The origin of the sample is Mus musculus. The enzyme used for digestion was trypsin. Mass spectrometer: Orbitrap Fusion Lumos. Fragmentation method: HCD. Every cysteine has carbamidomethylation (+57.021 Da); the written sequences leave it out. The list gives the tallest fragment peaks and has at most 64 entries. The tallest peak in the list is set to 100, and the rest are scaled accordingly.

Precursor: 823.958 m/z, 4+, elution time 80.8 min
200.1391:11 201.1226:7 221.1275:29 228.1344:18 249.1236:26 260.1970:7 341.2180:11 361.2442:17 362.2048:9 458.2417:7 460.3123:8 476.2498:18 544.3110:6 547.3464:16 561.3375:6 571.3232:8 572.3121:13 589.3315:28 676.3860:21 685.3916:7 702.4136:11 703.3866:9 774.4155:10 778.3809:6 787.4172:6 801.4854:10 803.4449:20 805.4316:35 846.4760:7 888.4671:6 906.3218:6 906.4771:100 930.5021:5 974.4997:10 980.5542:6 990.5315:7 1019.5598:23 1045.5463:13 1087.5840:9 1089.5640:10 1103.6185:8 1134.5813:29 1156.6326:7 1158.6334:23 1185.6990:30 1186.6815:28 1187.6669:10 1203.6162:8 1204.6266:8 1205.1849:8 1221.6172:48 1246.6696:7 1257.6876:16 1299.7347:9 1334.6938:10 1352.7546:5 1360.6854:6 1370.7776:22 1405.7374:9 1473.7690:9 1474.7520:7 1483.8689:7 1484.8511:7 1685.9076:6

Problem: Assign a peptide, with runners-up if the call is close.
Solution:
1. TFINIIVLDRPGPPTGPVAISDITEESVTLK [near certain, 99%]

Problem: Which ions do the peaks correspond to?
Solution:
ion	m/z
internal IN-CO	200.1391
internal IS	201.1226
a(2)	221.1275
internal IN	228.1344
b(2)	249.1236
y(2)	260.1970
internal INI	341.2180
y(3)	361.2442
b(3)	362.2048
b(4)-H2O	458.2417
y(4)	460.3123
b(4)	476.2498
y(5)	547.3464
a(5)	561.3375
b(5)-H2O	571.3232
b(5)-NH3	572.3121
b(5)	589.3315
y(6)	676.3860
b(6)-NH3	685.3916
b(6)	702.4136
y(7)-H2O	787.4172
b(7)	801.4854
y(7)	805.4316
b(16)²⁺	846.4760
y(8)-H2O	888.4671
y(8)	906.4771
y(9)	1019.5598
y(21)-H2O²⁺	1045.5463
y(10)	1134.5813
b(10)	1185.6990
y(11)-H2O	1203.6162
y(11)-H2O+i	1204.6266
y(11)	1221.6172
y(24)²⁺	1246.6696
y(12)	1334.6938
y(26)²⁺	1352.7546
y(13)	1405.7374

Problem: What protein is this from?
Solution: Titin (Ttn, A2ASS6), residues 28349 to 28379.

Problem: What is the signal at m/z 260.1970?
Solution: Peak at m/z 260.1970, assigned y(2): the last 2 residues (LK), charge 1+.